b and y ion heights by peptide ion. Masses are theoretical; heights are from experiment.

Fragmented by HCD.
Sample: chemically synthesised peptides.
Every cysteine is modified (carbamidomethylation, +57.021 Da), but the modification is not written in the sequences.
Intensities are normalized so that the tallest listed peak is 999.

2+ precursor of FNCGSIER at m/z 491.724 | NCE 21
175.119 90 y1
262.119 529 b2
304.162 120 y2
361.169 270 y6 2+
417.246 100 y3
418.190 230 y7 2+
422.149 180 b3
504.278 110 y4
561.299 509 y5
721.330 999 y6
835.373 150 y7

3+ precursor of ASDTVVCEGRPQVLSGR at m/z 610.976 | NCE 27
159.076 40 b2
274.103 20 b3
375.151 70 b4
456.772 10 y8 2+
474.219 50 b5
485.283 80 y9 2+
549.804 70 y10 2+
573.288 10 b6
629.820 450 y11 2+
679.354 999 y12 2+
728.888 250 y13 2+
756.436 40 y7
779.412 160 y14 2+
836.925 180 y15 2+
880.441 30 y16 2+

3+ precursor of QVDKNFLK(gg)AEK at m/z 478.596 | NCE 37
147.113 460 y1
228.134 40 b2
276.155 260 y2
343.161 10 b3
347.193 739 y3
351.711 10 y5 2+
546.314 40 y8 2+
585.299 20 b5
589.330 999 y4
603.828 40 y9 2+
653.362 10 y10 2+
702.414 270 y5
732.367 30 b6
845.452 60 b7
849.483 130 y6
963.526 80 y7

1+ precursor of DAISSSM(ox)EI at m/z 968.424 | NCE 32
187.071 529 b2
261.145 270 y2
300.155 939 b3
387.187 609 b4
408.180 999 y3
495.212 400 y4
669.276 170 y6

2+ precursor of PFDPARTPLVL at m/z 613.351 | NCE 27
132.102 390 y1
231.170 170 y2
245.128 90 b2
360.155 340 b3
491.290 120 y9 2+
498.269 260 b9 2+
547.803 290 b10 2+
785.394 70 b7
866.546 519 y8
981.573 999 y9
995.531 350 b9
1094.599 300 b10
1128.641 120 y10

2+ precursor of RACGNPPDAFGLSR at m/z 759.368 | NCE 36
175.119 360 y1
262.151 50 y2
388.176 20 b3
432.257 50 y4
434.690 30 b8 2+
445.198 50 b4
470.209 60 b9 2+
480.251 140 y9 2+
559.241 440 b5
572.254 50 b11 2+
579.325 50 y5
650.362 999 y6
656.293 20 b6
753.346 40 b7
862.442 130 y8
868.373 869 b8
939.410 150 b9
959.495 420 y9
1073.537 50 y10
1086.479 60 b10
1130.559 60 y11
1143.500 170 b11
1256.584 20 b12
1290.590 70 y12
1343.616 20 b13
1361.627 90 y13

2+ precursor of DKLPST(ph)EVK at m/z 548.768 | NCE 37
147.113 270 y1
244.129 929 b2
246.181 330 y2
357.213 999 b3
370.665 50 y6 2+
375.224 120 y3
722.312 30 b6
740.323 679 y6
853.407 170 y7

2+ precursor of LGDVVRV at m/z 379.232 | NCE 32
118.086 20 y1
171.113 80 b2
274.187 50 y2
286.140 50 b3
373.256 150 y3
472.324 290 y4
587.351 310 y5
644.373 999 y6

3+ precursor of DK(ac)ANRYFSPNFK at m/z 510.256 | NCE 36
147.113 569 y1
253.142 80 y4 2+
286.140 420 b2
294.181 779 y2
314.164 140 b5 2+
357.177 100 b3
395.696 10 b6 2+
408.224 190 y3
505.277 699 y4
529.775 30 y8 2+
586.796 300 y9 2+
592.309 450 y5
622.315 999 y10 2+
627.321 260 b5
707.367 30 y11 2+
790.384 140 b6
902.441 110 y7
937.453 50 b7
1024.485 60 b8
1121.537 10 b9
1235.580 20 b10

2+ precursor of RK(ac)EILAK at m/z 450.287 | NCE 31
147.113 739 y1
218.150 529 y2
331.234 40 y3
444.318 30 y4
456.257 440 b3
569.341 989 b4
682.425 999 b5
753.462 729 b6

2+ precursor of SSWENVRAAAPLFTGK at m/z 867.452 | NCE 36
147.113 360 y1
175.071 30 b2
204.134 829 y2
305.182 859 y3
361.151 20 b3
452.250 390 y4
465.725 70 b8 2+
490.193 30 b4
501.244 100 b9 2+
536.762 100 b10 2+
565.334 30 y5
585.289 130 b11 2+
604.236 20 b5
622.859 30 y12 2+
641.831 10 b12 2+
662.387 280 y6
703.305 40 b6
733.424 60 y7
780.420 10 y14 2+
804.461 20 y8
859.406 140 b7
875.499 40 y9
930.443 60 b8
1001.480 210 b9
1031.600 40 y10
1072.517 999 b10
1130.668 30 y11
1169.570 20 b11
1244.711 50 y12
1282.654 450 b12
1373.754 40 y13
1429.722 130 b13
1530.770 30 b14